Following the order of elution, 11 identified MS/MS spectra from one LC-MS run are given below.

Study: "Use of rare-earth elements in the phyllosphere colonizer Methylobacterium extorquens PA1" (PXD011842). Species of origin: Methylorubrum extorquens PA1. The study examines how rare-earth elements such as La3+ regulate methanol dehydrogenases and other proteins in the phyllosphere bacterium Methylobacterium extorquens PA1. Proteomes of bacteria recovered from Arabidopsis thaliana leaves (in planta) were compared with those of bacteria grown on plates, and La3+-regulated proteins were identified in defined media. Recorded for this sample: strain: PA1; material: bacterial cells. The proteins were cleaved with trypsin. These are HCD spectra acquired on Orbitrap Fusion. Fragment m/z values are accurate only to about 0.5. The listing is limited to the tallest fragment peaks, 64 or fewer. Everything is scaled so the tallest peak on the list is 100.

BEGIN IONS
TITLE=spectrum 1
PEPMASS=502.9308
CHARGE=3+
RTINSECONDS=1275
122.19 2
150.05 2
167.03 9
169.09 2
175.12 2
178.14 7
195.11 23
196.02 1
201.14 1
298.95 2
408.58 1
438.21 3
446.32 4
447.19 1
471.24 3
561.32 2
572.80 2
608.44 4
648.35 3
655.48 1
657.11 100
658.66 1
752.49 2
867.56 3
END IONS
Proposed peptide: GHPAAQLRDDALSR
ID confidence: 90%
Elemental formula: C62H103N23O21
Calculated monoisotopic mass: 1505.7699 Da
Cleavages seen: 5 of 13
Annotation: 167.03 [a2], 175.12 [y1], 195.11 [b2], 446.32 [y4], 447.19 [y4 iso1], 561.32 [y5], 608.44 [y11^2], 657.11 [y12^2]

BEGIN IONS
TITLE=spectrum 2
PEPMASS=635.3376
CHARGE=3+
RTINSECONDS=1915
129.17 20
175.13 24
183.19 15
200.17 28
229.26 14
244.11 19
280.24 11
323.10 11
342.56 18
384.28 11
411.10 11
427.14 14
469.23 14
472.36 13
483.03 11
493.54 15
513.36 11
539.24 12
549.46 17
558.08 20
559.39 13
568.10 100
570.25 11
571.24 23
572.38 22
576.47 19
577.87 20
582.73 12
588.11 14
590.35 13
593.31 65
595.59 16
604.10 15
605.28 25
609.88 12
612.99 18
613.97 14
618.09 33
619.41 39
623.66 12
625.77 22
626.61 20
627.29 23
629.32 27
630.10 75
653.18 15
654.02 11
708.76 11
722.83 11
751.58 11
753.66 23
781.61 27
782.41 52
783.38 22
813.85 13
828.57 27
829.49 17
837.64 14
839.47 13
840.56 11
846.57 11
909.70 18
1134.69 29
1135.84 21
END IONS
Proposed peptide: AAAQGGGSGIPTGPVGRPEPK
ID confidence: 90%
Elemental formula: C81H134N26O27
Calculated monoisotopic mass: 1902.9912 Da
Cleavages seen: 5 of 20
Annotation: 129.17 [y1-H2O], 244.11 [y2], 513.36 [b7 or b13^2], 568.10 [y11^2], 653.18 [y13^2], 753.66 [y16^2], 782.41 [y7], 783.38 [y7 iso1], 1134.69 [y11], 1135.84 [y11 iso1]

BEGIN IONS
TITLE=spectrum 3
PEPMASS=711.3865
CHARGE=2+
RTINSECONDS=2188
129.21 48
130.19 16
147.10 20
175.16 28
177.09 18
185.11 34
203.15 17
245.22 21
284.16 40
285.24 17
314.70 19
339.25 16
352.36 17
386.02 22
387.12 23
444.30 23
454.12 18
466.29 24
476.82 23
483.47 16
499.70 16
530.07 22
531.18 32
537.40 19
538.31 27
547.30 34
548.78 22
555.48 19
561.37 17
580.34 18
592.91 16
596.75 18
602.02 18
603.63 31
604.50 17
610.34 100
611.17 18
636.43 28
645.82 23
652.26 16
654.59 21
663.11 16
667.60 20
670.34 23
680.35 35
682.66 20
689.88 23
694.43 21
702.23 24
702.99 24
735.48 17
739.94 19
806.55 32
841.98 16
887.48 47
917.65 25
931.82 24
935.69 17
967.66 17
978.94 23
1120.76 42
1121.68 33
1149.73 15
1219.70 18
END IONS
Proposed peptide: TTVGQEAVVKFDK
ID confidence: 99%
Elemental formula: C63H104N16O21
Calculated monoisotopic mass: 1420.7562 Da
Cleavages seen: 8 of 12
Annotation: 129.21 [y1-H2O], 147.10 [y1], 175.16 [a2], 185.11 [b2-H2O], 203.15 [b2], 245.22 [y2-NH3], 284.16 [b3-H2O], 537.40 [y4], 610.34 [y11^2], 636.43 [y5], 670.34 [b7-NH3], 735.48 [y6], 806.55 [y7], 917.65 [y8-H2O], 935.69 [y8], 1120.76 [y10], 1121.68 [y10 iso1], 1219.70 [y11]

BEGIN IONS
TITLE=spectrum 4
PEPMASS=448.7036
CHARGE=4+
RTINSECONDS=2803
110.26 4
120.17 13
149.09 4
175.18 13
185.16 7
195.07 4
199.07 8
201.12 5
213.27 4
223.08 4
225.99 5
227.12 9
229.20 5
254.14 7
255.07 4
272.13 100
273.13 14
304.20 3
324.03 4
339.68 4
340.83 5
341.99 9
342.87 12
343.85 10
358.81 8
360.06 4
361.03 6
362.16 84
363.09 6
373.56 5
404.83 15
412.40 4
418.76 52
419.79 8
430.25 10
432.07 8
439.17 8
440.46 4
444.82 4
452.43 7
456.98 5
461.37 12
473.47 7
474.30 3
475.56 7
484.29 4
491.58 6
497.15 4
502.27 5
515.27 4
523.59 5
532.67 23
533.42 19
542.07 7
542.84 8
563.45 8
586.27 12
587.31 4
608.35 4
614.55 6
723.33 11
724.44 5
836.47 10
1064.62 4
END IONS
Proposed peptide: HGEHFDLIDPEDDPR
ID confidence: 99%
Elemental formula: C77H110N22O28
Calculated monoisotopic mass: 1790.7860 Da
Cleavages seen: 9 of 14
Annotation: 120.17 [Imm-F], 175.18 [y1], 195.07 [b2], 272.13 [y2], 362.16 [b6^2], 418.76 [b7^2], 461.37 [b4], 484.29 [y4-H2O], 502.27 [y4], 532.67 [b9^2], 608.35 [b5], 723.33 [b6], 724.44 [b6 iso1], 836.47 [b7], 1064.62 [b9]

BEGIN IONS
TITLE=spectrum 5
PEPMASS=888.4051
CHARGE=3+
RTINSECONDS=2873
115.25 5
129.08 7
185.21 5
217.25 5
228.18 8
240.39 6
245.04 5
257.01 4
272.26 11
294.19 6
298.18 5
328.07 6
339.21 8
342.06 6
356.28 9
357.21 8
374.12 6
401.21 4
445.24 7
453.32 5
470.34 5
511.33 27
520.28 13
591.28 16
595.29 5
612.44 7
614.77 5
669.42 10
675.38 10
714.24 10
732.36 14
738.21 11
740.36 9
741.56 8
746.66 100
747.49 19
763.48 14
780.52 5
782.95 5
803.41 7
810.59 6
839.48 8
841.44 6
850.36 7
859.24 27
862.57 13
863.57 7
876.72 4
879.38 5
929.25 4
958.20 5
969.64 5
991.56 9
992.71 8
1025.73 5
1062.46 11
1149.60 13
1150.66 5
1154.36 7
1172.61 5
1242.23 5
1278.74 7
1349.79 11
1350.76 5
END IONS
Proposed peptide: SEDPDGMAGSPQPGPSQGEVQTPAAPR
ID confidence: 99%
Elemental formula: C109H171N33O43S
Calculated monoisotopic mass: 2662.1929 Da
Cleavages seen: 13 of 26
Annotation: 217.25 [b2], 272.26 [y2], 401.21 [a4], 511.33 [y5], 595.29 [y6-NH3], 612.44 [y6], 669.42 [y13^2], 714.24 [b7-H2O], 732.36 [b7], 740.36 [y7], 746.66 [y15^2], 803.41 [b8], 810.59 [y16^2], 839.48 [y8], 859.24 [y17^2], 1025.73 [y10], 1172.61 [b12]

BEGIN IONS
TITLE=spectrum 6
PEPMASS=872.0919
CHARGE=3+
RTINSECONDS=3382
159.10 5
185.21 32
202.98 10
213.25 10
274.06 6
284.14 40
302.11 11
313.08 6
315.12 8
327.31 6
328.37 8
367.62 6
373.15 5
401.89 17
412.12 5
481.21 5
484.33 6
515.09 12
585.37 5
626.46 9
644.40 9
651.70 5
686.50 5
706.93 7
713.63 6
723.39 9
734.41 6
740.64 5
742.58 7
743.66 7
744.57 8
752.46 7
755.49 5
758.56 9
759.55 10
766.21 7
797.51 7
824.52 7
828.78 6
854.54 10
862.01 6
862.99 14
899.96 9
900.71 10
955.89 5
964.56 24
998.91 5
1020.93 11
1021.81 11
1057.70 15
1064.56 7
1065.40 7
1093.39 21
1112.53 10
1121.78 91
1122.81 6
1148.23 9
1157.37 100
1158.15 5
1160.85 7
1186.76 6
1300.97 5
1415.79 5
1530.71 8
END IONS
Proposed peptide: DSVAGGSIESVEATEAETPPENLRR
ID confidence: 90%
Elemental formula: C107H176N32O44
Calculated monoisotopic mass: 2613.2518 Da
Cleavages seen: 10 of 24
Annotation: 185.21 [b2-H2O], 202.98 [b2], 274.06 [a3], 284.14 [b3-H2O], 302.11 [b3], 373.15 [b4], 412.12 [b5-H2O], 706.93 [y12^2], 723.39 [y20-H2O^3 or y20-NH3^3], 742.58 [y13^2], 752.46 [b16^2], 899.96 [y16^2], 1020.93 [y18^2], 1064.56 [y19^2], 1093.39 [y20^2], 1112.53 [y21-H2O^2], 1121.78 [y21^2], 1148.23 [y22-H2O^2], 1157.37 [y22^2]

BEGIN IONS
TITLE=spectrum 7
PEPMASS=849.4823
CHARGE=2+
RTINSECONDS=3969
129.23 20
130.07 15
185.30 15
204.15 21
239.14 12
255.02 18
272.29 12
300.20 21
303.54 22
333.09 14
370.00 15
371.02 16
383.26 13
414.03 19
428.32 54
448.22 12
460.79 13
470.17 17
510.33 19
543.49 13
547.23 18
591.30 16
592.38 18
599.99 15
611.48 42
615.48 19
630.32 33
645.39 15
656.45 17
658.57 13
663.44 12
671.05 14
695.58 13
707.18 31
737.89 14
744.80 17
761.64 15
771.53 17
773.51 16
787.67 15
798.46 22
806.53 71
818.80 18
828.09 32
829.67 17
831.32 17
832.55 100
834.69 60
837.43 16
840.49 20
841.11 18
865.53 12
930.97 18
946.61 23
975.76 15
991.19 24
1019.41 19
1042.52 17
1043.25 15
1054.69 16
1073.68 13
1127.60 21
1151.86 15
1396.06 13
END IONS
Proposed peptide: GVETSGITAIILDRPR
ID confidence: 90%
Elemental formula: C73H128N22O24
Calculated monoisotopic mass: 1696.9472 Da
Cleavages seen: 7 of 15
Annotation: 129.23 [a2], 272.29 [y2], 428.32 [y3], 543.49 [y4], 656.45 [y5], 707.18 [y13^2], 771.53 [y14^2], 798.46 [b9-H2O], 840.49 [parent-H2O^2], 865.53 [y7-NH3], 1042.52 [b11], 1054.69 [y9]

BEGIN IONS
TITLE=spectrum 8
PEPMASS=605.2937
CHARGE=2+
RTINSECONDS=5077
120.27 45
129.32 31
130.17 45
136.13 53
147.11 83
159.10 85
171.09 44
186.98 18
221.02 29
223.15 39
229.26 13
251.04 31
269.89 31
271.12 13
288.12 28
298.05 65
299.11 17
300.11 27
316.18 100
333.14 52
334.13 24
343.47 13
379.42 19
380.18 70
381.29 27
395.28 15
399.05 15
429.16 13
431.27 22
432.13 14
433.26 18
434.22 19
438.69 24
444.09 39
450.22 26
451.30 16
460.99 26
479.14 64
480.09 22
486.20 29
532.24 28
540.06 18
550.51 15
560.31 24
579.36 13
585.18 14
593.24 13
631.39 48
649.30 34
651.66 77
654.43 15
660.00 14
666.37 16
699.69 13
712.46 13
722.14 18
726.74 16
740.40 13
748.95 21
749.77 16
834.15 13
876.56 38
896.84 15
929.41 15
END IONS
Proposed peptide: SYEVVAVEWGA
ID confidence: 99%
Elemental formula: C56H80N12O18
Calculated monoisotopic mass: 1208.5714 Da
Cleavages seen: 6 of 10
Annotation: 136.13 [Imm-Y], 147.11 [y2], 159.10 [Imm-W], 223.15 [a2], 251.04 [b2], 333.14 [y3], 380.18 [b3], 479.14 [b4], 480.09 [b4 iso1], 560.31 [b5-H2O], 649.30 [b6]

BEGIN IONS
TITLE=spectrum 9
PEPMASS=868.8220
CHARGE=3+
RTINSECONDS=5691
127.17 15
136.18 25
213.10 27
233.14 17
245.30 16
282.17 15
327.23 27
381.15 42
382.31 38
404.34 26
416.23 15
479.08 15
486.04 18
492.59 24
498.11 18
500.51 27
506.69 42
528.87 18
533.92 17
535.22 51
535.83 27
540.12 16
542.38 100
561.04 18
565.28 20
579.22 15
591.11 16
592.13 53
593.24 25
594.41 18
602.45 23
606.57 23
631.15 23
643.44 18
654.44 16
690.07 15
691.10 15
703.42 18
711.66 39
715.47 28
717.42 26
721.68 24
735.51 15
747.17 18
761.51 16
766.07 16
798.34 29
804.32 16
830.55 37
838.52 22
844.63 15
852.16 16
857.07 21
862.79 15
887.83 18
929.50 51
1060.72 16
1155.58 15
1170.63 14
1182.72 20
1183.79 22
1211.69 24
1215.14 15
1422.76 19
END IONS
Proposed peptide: GRIPPTINYAVPDPALVLDVVGTAR
ID confidence: 90%
Elemental formula: C118H194N32O34
Calculated monoisotopic mass: 2603.4435 Da
Cleavages seen: 10 of 24
Annotation: 136.18 [Imm-Y], 327.23 [b3], 404.34 [y4], 506.69 [b9^2], 542.38 [b10^2], 592.13 [b11^2], 602.45 [y6], 654.44 [y13-H2O^2], 711.66 [y14^2], 717.42 [y7], 735.51 [b7], 761.51 [y15^2], 830.55 [y8], 838.52 [b16^2], 929.50 [y9], 1182.72 [b11], 1422.76 [y14]

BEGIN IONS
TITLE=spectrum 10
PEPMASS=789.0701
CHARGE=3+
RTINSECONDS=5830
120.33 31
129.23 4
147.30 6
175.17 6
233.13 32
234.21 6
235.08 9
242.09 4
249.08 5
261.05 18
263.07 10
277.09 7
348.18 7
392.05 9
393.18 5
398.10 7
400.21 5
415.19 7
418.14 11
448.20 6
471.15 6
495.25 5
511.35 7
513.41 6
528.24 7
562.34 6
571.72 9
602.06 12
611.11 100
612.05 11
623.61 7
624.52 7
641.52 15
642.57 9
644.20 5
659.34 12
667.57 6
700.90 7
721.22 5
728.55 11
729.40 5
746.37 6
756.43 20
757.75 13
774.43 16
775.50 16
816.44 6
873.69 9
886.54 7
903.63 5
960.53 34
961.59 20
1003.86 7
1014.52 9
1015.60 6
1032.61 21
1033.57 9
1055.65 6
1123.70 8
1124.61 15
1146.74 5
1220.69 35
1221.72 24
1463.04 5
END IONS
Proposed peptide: QSAQLLDFEIPYSVDQIEAAK
ID confidence: 99%
Elemental formula: C106H165N25O36
Calculated monoisotopic mass: 2364.1849 Da
Cleavages seen: 14 of 20
Annotation: 120.33 [Imm-F], 129.23 [y1-H2O], 147.30 [y1], 400.21 [y4-H2O], 415.19 [b4], 418.14 [y4], 511.35 [b5-NH3], 513.41 [y5-H2O], 528.24 [b5], 562.34 [y10^2], 602.06 [y11-H2O^2], 611.11 [y11^2], 624.52 [b6-NH3], 641.52 [b6], 659.34 [y6], 667.57 [y12^2], 728.55 [a7], 756.43 [b7], 774.43 [y7], 873.69 [y8], 886.54 [b8-NH3], 903.63 [b8], 960.53 [y9], 961.59 [y9 iso1], 1014.52 [b9-H2O], 1032.61 [b9], 1033.57 [b9 iso1], 1123.70 [y10], 1220.69 [y11], 1221.72 [y11 iso1]

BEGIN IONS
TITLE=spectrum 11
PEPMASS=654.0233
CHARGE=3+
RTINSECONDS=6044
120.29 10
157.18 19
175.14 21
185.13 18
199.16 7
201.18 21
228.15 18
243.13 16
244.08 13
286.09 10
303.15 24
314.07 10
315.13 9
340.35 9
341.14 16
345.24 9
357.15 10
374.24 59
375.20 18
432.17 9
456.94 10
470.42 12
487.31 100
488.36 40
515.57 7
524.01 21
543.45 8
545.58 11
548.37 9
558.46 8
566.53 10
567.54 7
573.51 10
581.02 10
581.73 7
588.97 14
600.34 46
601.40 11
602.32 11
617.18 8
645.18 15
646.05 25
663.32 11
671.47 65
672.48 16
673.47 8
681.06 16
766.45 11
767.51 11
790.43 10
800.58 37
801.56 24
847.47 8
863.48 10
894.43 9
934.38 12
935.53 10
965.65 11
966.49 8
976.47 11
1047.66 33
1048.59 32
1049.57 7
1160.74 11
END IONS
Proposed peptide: LAEPHEIADALEALLAQR
ID confidence: 99%
Elemental formula: C86H142N24O28
Calculated monoisotopic mass: 1959.0425 Da
Cleavages seen: 13 of 17
Annotation: 157.18 [a2], 175.14 [y1], 185.13 [b2], 303.15 [y2], 314.07 [b3], 374.24 [y3], 375.20 [y3 iso1], 487.31 [y4], 488.36 [y4 iso1], 548.37 [b5], 581.02 [b11^2], 600.34 [y5], 601.40 [y5 iso1], 671.47 [y6], 672.48 [y6 iso1], 681.06 [b13^2], 766.45 [y14-H2O^2], 790.43 [b7], 800.58 [y7], 801.56 [y7 iso1], 976.47 [b9], 1047.66 [b10], 1160.74 [b11]